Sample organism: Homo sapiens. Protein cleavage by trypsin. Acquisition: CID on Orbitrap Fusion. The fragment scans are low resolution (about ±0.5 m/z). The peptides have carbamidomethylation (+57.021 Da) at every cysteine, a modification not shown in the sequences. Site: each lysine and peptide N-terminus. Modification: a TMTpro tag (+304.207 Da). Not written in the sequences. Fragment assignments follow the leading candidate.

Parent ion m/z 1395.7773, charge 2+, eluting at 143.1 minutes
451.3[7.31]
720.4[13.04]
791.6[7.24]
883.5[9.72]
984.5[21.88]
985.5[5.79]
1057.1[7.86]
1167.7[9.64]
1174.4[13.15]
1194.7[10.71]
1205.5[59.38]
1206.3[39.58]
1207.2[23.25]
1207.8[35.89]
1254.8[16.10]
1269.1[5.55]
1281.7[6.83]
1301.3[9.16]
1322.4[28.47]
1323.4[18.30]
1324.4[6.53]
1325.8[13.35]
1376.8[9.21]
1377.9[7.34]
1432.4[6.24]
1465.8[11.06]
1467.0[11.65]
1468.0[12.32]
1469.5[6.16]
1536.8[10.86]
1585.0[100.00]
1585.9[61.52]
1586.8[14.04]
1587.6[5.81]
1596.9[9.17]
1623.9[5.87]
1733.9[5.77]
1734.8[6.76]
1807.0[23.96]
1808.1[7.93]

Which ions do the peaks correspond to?
y1 +K: 451.3
y4 +NII: 791.6
y8: 1167.7
y9 +S: 1254.8
y10 +A: 1325.8
y13 +SLA: 1596.9
y15 +PL: 1807.0
b4: 720.4
b5 +Y: 883.5
b6 +T: 984.5
b8 +PL: 1194.7
b9 +S: 1281.7
b11 +LA: 1465.8
b12 +A: 1536.8
b13 +S: 1623.9
b10-H2O: 1376.8
b6 iso1: 985.5
b11 iso1: 1467.0
y15 iso1: 1808.1

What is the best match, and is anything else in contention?
NVSDYTPLSLAASGGYVNIIK
Est. probability: 99%

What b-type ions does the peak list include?
b4, b5, b6, b8, b9, b11, b12 and b13.

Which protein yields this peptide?
Ankyrin repeat and KH domain-containing protein 1 (ANKHD1, Q8IWZ3), residues 1152 to 1172; it is shared, with other genes numbering 1.